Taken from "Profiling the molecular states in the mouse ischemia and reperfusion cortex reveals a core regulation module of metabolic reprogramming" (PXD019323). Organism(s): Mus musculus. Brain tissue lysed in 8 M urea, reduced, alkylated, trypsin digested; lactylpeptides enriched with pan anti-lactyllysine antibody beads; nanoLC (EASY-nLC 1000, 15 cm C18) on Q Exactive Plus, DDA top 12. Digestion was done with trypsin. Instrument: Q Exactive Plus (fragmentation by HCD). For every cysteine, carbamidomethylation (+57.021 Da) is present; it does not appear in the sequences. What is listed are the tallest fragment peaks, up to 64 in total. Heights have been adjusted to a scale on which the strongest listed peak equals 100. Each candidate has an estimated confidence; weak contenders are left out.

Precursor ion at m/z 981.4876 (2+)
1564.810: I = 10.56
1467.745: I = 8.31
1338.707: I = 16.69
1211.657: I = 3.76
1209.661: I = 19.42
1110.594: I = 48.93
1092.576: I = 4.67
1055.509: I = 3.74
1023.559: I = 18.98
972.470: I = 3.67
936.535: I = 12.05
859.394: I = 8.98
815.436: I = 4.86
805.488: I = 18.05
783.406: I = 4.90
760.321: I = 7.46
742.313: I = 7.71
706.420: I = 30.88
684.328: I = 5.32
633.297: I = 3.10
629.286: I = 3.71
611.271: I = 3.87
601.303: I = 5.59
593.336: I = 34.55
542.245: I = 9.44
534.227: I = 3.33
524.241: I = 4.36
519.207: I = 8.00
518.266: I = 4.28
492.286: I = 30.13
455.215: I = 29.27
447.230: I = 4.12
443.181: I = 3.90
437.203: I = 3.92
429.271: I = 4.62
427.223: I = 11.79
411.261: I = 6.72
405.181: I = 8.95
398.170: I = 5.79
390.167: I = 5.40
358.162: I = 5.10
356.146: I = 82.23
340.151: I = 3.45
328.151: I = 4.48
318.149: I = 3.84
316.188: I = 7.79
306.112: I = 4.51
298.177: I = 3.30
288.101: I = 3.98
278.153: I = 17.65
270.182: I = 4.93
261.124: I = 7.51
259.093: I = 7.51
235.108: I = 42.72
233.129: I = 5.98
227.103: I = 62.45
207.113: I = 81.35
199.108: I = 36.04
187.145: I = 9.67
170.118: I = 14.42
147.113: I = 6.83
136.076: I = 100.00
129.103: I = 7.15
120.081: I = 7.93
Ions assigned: {"120.08": "Imm-F", "129.10": "y1-H2O", "136.08": "Imm-Y", "147.11": "y1", "199.11": "int. PE-CO", "207.11": "a2", "227.10": "int. PE", "235.11": "b2", "259.09": "int. EE", "261.12": "y2-NH3", "278.15": "y2", "288.10": "int. SSM-H2O", "298.18": "int. TK(hib)-H2O", "306.11": "int. SSM", "316.19": "int. TK(hib)", "318.15": "int. SMV", "340.15": "int. EEV-H2O", "356.15": "int. PEE", "358.16": "int. EEV", "390.17": "int. YPE", "398.17": "b3", "405.18": "int. VSSM", "411.26": "int. LTK(hib)-H2O", "429.27": "int. LTK(hib)", "447.23": "int. TK(hib)M", "455.22": "int. PEEV", "492.29": "y3", "519.21": "int. YPEE", "542.25": "int. PEEVS", "593.34": "y4", "706.42": "y5", "805.49": "y6", "936.54": "y7", "972.47": "precursor-H2O 2+", "1023.56": "y8", "1092.58": "y9-H2O", "1110.59": "y9", "1209.66": "y10", "1338.71": "y11", "1467.75": "y12", "1564.81": "y13"}
What it could be: {"SFYPEEVSSMVLTK(hib)MK": "90%"}
Modified residues: hydroxyisobutyrylation on K14; Calculated mass: 1960.9526 Da; Explained intensity: 86%; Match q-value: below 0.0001; Neutral mass: 1960.961 Da; Order not shown by the fragments: S1-F2